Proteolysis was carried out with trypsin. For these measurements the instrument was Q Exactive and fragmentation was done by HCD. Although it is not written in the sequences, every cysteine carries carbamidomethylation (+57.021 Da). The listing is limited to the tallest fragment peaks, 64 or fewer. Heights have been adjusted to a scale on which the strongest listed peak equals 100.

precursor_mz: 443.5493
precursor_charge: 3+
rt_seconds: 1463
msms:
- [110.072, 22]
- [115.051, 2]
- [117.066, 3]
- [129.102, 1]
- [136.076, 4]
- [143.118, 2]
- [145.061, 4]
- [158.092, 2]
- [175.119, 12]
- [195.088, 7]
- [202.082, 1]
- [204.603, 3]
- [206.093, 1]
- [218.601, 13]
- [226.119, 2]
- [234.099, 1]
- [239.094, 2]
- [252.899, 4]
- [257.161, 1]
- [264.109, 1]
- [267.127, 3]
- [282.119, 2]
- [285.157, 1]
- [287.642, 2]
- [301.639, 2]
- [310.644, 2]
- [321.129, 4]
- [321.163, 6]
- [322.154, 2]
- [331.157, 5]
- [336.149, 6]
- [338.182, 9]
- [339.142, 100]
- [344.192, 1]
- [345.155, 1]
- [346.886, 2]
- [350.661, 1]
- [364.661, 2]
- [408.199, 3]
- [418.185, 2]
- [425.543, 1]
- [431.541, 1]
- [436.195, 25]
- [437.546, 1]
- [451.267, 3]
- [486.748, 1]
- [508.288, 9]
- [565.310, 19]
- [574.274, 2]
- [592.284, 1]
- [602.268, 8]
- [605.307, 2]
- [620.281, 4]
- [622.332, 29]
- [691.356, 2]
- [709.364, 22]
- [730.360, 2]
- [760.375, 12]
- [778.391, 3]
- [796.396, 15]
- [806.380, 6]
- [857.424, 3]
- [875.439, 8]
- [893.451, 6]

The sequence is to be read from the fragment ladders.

For the precursor at m/z 443.5493 in charge state 3+, the neutral mass is 1327.626 Da.

y ions: C-terminus first, starting mass water plus a proton (19.018):
y1 175.119: +156.101 = R
y2 338.182: +163.063 = Y
y3 451.267: +113.085 = L/I
y4 508.288: +57.021 = G
y5 565.310: +57.022 = G
y6 622.332: +57.022 = G
y7 709.364: +87.032 = S
y8 796.396: +87.032 = S
y9 893.451: +97.055 = P
Beyond the last y ion, up to the whole peptide (MH+): 435.18 = an open gap

Start at 1.007 (a proton) and follow the b series from the N-terminus:
b2 195.088: +194.081 = a gap (could be G + H, in either order)
b3 282.119: +87.031 = S
b4 339.142: +57.023 = G
b5 436.195: +97.053 = P
b7 620.281: +184.086 = a gap (could be P + S, in either order)

These singly charged ions give only part of the sequence: <194.081>SGPPSSGGGLYR. Any L could be I.

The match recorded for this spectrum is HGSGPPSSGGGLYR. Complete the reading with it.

194.081: HG, 194.080 by calculation
Its calculated mass is 1327.627 Da, and the precursor gives 1327.626.

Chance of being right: 0.99
Peak identities: 175.119 y1, 338.182 y2, 451.267 y3, 508.288 y4, 565.310 y5, 622.332 y6, 709.364 y7, 796.396 y8, 893.451 y9, 195.088 b2, 282.119 b3, 339.142 b4, 436.195 b5, 218.601 b5(2+), 267.127 b6(2+), 620.281 b7, 310.644 b7(2+), 158.092 y1-NH3, 605.307 y6-NH3, 691.356 y7-H2O, 778.391 y8-H2O, 875.439 y9-H2O, 486.748 y10-H2O(2+), 264.109 b3-H2O, 321.129 b4-H2O, 418.185 b5-H2O, 602.268 b7-H2O, 301.639 b7-H2O(2+), 345.155 b8-H2O(2+), 408.199 a5, 592.284 a7, 437.546 precursor-H2O(3+), 115.051 internal GG, 117.066 internal GS-CO, 145.061 internal GS, 202.082 internal GSG, 285.157 internal GGGL, 110.072 imm H, 136.076 imm Y